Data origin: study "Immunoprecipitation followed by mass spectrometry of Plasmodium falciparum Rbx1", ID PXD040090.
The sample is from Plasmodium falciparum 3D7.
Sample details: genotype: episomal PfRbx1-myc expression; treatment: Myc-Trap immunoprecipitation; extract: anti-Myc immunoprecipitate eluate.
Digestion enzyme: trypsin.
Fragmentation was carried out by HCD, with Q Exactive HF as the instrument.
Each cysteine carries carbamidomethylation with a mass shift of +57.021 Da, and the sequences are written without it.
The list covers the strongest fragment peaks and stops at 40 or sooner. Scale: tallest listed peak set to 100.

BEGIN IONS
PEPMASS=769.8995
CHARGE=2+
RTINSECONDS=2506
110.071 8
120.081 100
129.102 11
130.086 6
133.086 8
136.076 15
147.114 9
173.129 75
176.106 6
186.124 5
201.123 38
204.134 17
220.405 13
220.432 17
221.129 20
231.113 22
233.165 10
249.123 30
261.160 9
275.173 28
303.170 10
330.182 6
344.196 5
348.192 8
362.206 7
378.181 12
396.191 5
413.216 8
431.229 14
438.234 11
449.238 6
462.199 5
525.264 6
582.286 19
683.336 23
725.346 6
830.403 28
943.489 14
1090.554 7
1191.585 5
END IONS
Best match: SLFTFIFTGSYAGK 99%
Mods: none | Share of listed intensity explained: 87% | Cleavages seen: 12 of 13 | Protein's organism: Plasmodium falciparum | Measured neutral mass: 1537.784 Da | Residues the ladder does not order: S1-L2
Fragment assignments: 120.08: immonium F | 173.13: a2 | 201.12: b2 | 249.12: int. FT | 275.17: y3 | 830.40: y8 | 683.34: y7 | 231.11: int. FT-H2O | 221.13: int. FT-CO | 582.29: y6 | 204.13: y2 | 136.08: immonium Y | 431.23: b4-H2O | 943.49: y9 | 378.18: int. FTF-H2O | 129.10: y1-H2O | 438.23: y4 | 233.17: int. LF-CO | 147.11: y1 | 261.16: int. LF | 348.19: b3 | 1090.55: y10 | 362.21: int. LFT | 525.26: y5 | 330.18: b3-H2O | 130.09: y1-NH3 | 449.24: b4 | 344.20: int. LFT-H2O | 396.19: int. FTF | 186.12: y2-H2O